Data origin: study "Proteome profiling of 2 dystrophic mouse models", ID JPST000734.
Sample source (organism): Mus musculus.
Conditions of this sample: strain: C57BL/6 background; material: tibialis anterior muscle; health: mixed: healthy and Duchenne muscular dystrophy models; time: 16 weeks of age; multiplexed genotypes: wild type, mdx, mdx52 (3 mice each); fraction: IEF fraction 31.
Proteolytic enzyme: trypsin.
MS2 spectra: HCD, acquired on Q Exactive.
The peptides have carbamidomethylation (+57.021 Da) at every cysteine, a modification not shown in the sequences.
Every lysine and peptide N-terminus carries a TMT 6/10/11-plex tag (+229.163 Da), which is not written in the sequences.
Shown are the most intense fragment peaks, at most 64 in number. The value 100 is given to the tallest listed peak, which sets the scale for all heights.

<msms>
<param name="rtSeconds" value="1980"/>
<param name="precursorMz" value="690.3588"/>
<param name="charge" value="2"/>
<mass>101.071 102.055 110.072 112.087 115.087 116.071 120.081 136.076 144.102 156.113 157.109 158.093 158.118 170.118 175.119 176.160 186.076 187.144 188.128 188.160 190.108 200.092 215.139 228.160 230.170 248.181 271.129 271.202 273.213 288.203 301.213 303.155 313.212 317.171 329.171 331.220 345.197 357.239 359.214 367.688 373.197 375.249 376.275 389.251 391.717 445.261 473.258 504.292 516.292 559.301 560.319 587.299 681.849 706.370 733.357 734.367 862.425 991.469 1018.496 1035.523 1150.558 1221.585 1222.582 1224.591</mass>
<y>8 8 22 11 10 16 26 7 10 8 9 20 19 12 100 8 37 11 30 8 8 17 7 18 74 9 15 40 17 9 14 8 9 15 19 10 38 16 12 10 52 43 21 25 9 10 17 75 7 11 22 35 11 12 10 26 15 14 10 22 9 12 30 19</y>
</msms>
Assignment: N[Deamidated]QNFQETLR
P(correct): 0.99
Modifications: deamidation on N1
Elemental formula: C56[13C]4H95N16[15N]O20
Calculated monoisotopic mass: 1378.7044 Da
Share of listed intensity explained: 41%
Bond coverage: 8 of 8
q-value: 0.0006
Protein's organism: Mus musculus
Neutral mass: 1378.703 Da
Stretches of unproven order: none
Peak identities:
175.12: y1
288.20: y2
389.25: y3
1035.52: y8
345.20: b1
473.26: b2
587.30: b3
734.37: b4
862.43: b5
991.47: b6
157.11: y1-H2O
158.09: y1-NH3
1018.50: y8-NH3
445.26: a2
559.30: a3
706.37: a4
681.85: precursor-NH3 2+
101.07: immonium Q
102.06: immonium E
112.09: immonium R-NH3
120.08: immonium F
230.17: cleaved tag